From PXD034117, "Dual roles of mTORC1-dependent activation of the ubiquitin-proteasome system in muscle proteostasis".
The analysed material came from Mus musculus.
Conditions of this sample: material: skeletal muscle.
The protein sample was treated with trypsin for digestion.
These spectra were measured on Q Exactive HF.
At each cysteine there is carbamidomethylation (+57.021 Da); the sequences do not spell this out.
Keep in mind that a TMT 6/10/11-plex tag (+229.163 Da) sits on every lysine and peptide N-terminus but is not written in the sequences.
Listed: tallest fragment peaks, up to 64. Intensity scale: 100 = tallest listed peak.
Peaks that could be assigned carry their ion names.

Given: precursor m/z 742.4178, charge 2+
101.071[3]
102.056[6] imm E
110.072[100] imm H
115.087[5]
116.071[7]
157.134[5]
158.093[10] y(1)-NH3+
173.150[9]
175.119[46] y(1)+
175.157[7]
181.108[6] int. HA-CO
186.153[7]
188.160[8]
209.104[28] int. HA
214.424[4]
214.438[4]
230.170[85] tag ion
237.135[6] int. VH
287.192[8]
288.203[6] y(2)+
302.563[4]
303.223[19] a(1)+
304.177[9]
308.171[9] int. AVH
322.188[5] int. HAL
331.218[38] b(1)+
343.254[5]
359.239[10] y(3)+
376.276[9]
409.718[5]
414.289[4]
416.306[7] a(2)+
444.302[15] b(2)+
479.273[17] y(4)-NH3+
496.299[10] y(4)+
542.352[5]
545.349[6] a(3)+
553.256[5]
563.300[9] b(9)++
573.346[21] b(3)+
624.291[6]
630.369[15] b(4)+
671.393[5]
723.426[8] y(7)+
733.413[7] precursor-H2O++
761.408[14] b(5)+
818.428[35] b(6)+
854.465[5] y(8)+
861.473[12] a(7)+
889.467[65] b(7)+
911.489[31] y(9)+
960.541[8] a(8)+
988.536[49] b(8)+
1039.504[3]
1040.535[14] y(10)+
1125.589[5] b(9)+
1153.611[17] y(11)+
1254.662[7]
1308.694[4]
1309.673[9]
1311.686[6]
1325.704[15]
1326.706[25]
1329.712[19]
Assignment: TLEGMGAVHALR
Certainty: 0.99
Formula: C61[13C]4H111N18[15N]O18S; Theoretical neutral mass: 1482.8180 Da; Bonds covered: 11 of 11; Protein: Titin (Ttn, A2ASS6); Organism: Mus musculus; Observed mass: 1482.821 Da